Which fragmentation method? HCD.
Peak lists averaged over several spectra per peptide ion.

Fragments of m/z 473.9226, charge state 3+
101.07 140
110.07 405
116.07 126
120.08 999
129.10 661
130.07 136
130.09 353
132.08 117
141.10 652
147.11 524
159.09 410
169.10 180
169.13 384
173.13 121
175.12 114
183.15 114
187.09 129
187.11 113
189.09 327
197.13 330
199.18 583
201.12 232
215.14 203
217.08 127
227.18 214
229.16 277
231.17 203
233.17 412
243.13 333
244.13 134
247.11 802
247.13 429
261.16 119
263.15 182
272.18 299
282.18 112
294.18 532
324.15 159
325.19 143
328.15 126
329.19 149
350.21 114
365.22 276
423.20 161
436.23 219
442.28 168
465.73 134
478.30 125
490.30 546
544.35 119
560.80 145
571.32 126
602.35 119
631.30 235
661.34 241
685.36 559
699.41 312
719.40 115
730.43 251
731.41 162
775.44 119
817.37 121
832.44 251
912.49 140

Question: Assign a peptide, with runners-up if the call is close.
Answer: LWHAHLGDPVFK (99%)

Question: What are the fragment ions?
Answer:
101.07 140 unknown
110.07 405 imm(H)
116.07 126 unknown
120.08 999 imm(F)
129.10 661 y1-H2O
130.07 136 unknown
130.09 353 y1-NH3
132.08 117 unknown
141.10 652 unknown
147.11 524 y1
159.09 410 imm(W)
169.10 180 unknown
169.13 384 unknown
173.13 121 unknown
175.12 114 unknown
183.15 114 unknown
187.09 129 unknown
187.11 113 unknown
189.09 327 unknown
197.13 330 y3^2+
199.18 583 unknown
201.12 232 unknown
215.14 203 unknown
217.08 127 unknown
227.18 214 unknown
229.16 277 unknown
231.17 203 unknown
233.17 412 unknown
243.13 333 unknown
244.13 134 unknown
247.11 802 unknown
247.13 429 unknown
261.16 119 unknown
263.15 182 unknown
272.18 299 a2
282.18 112 unknown
294.18 532 y2
324.15 159 unknown
325.19 143 unknown
328.15 126 unknown
329.19 149 unknown
350.21 114 unknown
365.22 276 unknown
423.20 161 HLGD internal
436.23 219 y11^3+
442.28 168 unknown
465.73 134 b8^2+
478.30 125 unknown
490.30 546 y4
544.35 119 unknown
560.80 145 y10^2+
571.32 126 unknown
602.35 119 unknown
631.30 235 unknown
661.34 241 unknown
685.36 559 unknown
699.41 312 unknown
719.40 115 unknown
730.43 251 unknown
731.41 162 unknown
775.44 119 y7
817.37 121 unknown
832.44 251 unknown
912.49 140 y8